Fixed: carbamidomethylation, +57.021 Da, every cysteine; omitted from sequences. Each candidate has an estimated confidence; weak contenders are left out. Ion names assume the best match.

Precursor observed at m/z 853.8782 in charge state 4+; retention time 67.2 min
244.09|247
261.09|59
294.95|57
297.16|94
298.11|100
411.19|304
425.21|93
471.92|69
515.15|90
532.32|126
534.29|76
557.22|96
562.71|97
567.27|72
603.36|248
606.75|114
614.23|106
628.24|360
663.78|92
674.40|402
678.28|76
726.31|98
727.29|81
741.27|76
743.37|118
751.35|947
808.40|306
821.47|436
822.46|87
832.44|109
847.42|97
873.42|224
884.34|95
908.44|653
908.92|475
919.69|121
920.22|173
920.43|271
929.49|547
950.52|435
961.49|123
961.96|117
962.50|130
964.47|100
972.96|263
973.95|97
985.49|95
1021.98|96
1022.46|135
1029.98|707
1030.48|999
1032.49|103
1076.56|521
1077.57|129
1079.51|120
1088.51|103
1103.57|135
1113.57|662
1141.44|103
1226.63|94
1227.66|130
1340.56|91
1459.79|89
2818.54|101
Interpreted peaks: 532.32 (y4) | 562.71 (b9-NH3²⁺) | 603.36 (y5) | 628.24 (b10²⁺) | 674.40 (y6) | 808.40 (y13²⁺) | 821.47 (y7) | 884.34 (b7) | 908.44 (y15²⁺) | 950.52 (y8) | 972.96 (y16²⁺) | 1029.98 (y17²⁺) | 1030.48 (y17²⁺+i) | 1079.51 (y18²⁺) | 1113.57 (y9) | 1141.44 (b9)
Possible identities:
1. (+43.01)-SKDHEEDQENVNEAEMEEIYEFAATQRK - probable, 90%
Modified residues: carbamylation on the N-terminus | Formula: C141H214N40O57S | Matched intensity: 44% | Protein: Structure-specific endonuclease subunit SLX4 (SLX4, Q8IY92)

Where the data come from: The sample was prepared from Homo sapiens. Recorded for this sample: strain: U2OS; treatment: hydroxyurea; time: 2 h; extract: His10-SUMO-2 conjugate purification (denaturing). Protein digestion was performed with trypsin. Precursor fragmentation: HCD.